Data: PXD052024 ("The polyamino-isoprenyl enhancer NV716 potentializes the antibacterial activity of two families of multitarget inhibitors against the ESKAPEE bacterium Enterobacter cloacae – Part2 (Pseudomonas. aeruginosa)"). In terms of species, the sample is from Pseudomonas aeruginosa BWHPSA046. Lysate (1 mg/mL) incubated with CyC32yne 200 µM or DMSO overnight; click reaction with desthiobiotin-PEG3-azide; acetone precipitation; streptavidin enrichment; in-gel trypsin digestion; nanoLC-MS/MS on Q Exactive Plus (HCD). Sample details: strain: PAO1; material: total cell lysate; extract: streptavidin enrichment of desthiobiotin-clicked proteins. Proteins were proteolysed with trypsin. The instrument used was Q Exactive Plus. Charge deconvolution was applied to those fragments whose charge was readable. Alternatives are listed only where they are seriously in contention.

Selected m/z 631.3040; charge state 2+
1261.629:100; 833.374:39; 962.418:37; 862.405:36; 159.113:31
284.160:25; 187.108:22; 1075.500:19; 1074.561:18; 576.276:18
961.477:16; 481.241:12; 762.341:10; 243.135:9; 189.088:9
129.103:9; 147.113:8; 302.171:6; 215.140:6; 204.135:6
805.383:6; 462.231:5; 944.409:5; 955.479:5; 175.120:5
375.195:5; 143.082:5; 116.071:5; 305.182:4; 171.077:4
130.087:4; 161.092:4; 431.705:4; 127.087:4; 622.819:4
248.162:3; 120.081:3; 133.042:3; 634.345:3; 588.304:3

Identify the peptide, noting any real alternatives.
SVLEAE[Carbamidomethyl]NSAER (probable, 90%)

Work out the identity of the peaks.
| m/z | ion |
|---|---|
| 175.12 | y_1 |
| 375.20 | y_3 |
| 462.23 | y_4 |
| 576.28 | y_5 |
| 762.34 | y_6 |
| 833.37 | y_7 |
| 962.42 | y_8 |
| 1075.50 | y_9 |
| 187.11 | b_2 |
| 944.41 | y_8-18 |
| 159.11 | a_2 |

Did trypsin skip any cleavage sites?
No missed sites.

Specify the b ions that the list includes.
b2.